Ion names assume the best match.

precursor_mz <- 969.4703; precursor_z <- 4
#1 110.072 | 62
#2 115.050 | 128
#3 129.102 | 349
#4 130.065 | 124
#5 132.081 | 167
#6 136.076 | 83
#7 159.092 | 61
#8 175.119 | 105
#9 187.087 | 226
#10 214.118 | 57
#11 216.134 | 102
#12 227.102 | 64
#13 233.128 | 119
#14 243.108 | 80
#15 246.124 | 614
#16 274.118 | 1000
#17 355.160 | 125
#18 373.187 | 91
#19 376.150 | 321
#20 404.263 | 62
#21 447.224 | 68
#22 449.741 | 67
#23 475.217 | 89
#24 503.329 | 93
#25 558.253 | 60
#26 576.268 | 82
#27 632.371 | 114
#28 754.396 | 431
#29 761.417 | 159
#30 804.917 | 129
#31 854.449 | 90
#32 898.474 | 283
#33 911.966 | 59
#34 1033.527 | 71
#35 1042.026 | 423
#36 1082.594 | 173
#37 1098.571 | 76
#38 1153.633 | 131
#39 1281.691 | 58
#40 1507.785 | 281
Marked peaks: 175.119 [y1]; 404.263 [y3]; 503.329 [y4]; 632.371 [y5]; 761.417 [y6]; 898.474 [y7]; 449.741 [y7++]; 1082.594 [y9]; 1153.633 [y10]; 1281.691 [y11]; 1507.785 [y13]; 754.396 [y13++]; 804.917 [y14++]; 854.449 [y15++]; 911.966 [y16++]; 1042.026 [y18++]; 1098.571 [y19++]; 274.118 [b2]; 373.187 [b3]; 246.124 [a2]; 214.118 [int(VN)]; 216.134 [int(SK)]; 227.102 [int(PE)]; 243.108 [int(NQ)]; 355.160 [int(PEQ)]; 376.150 [int(PYD)]; 475.217 [int(PYDV)]; 576.268 [int(PYDVT)]; 110.072 [immonium H]; 136.076 [immonium Y]; 159.092 [immonium W]
Suggested sequence: SWVNQM[+15.9949]ESQTGEASKLPYDVTPEQALAHEEVKTR, very high
Backbone bonds with an ion: 17 of 33 | Protein: Ras GTPase-activating-like protein IQGAP1 (IQGAP1, P46940) | Protein positions: 1097-1130 | Protein's organism: Homo sapiens

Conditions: The sample was prepared from Homo sapiens. Recorded for this sample: material: primary fibroblasts; treatment: interleukin 1-beta; extract: cytoplasmic fraction; method: Q Exactive, data-dependent, label-free. Peptides were produced with trypsin as the protease. Fragmentation method: HCD.